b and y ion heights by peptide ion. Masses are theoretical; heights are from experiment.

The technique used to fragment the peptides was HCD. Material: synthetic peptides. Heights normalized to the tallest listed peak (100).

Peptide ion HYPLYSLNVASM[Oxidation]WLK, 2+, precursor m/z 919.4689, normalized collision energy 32
[147.1128,3] y1+
[260.1969,4] y2+
[301.1295,100] b2+
[446.2762,4] y3+
[511.2664,3] b4+
[544.2822,2] b9++
[593.3116,3] y4+
[674.3297,3] b5+
[680.3436,6] y5+
[751.3807,7] y6+
[769.4078,4] y13++
[850.4492,3] y7+
[850.9395,4] y14++
[874.4457,2] b7+
[964.4921,5] y8+
[988.4887,2] b8+
[1077.5762,3] y9+
[1087.5571,2] b9+
[1164.6082,6] y10+
[1327.6715,7] y11+
[1392.6616,2] b12+
[1537.8083,23] y13+

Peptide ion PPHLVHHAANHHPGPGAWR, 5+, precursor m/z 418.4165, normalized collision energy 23
[175.1190,11] y1+
[181.1028,1] y2++
[195.1128,2] b2+
[216.6213,8] y3++
[273.4855,4] b7+++
[293.6584,48] y5++
[297.1646,4] b8+++
[320.8436,2] b9+++
[322.1692,1] y6++
[332.1717,4] b3+
[341.1952,4] b6++
[361.1983,59] y2+
[370.6956,69] y7++
[404.5442,4] b11+++
[409.7246,15] b7++
[424.2111,5] y12+++
[432.2354,29] y3+
[439.2250,2] y8++
[445.2558,11] b4+
[450.2305,40] b12+++
[469.8974,11] y13+++
[480.7617,2] b9++
[482.5815,3] b13+++
[489.2568,65] y4+
[501.5886,100] b14+++
[507.7545,2] y9++
[515.5837,7] y14+++
[537.7832,11] b10++
[544.3242,1] b5+
[548.6065,2] y15+++
[552.9467,53] b16+++
[564.7759,2] y10++
[576.6257,6] b17+++
[586.3096,32] y5+
[600.2945,5] y11++
[606.3127,55] b11++
[635.8130,6] y12++
[643.3311,21] y6+
[674.8422,13] b12++
[681.3831,11] b6+
[740.3839,17] y7+
[1074.5592,1] b10+

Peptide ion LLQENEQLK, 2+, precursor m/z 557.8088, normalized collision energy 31
[147.1128,24] y1+
[227.1754,36] b2+
[260.1969,13] y2+
[316.1741,1] y5++
[355.2340,8] b3+
[388.2554,10] y3+
[444.7247,18] y7++
[501.2667,13] y8++
[517.2980,9] y4+
[598.3195,2] b5+
[631.3409,28] y5+
[727.3621,2] b6+
[760.3835,68] y6+
[855.4207,2] b7+
[888.4421,100] y7+
[1001.5262,18] y8+

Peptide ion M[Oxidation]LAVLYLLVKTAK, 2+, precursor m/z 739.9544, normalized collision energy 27
[147.1128,8] y1+
[218.1499,7] y2+
[261.1267,78] b2+
[319.1976,11] y3+
[332.1638,92] b3+
[431.2323,53] b4+
[447.2926,21] y4+
[544.3163,22] b5+
[546.3610,19] y5+
[574.3761,6] y10++
[609.8947,23] y11++
[659.4450,26] y6+
[707.3796,13] b6+
[772.5291,31] y7+
[820.4637,7] b7+
[933.5478,6] b8+
[935.5924,80] y8+
[1032.6162,7] b9+
[1048.6765,100] y9+
[1147.7449,65] y10+
[1218.7820,51] y11+
[1261.7588,4] b11+
[1331.8661,6] y12+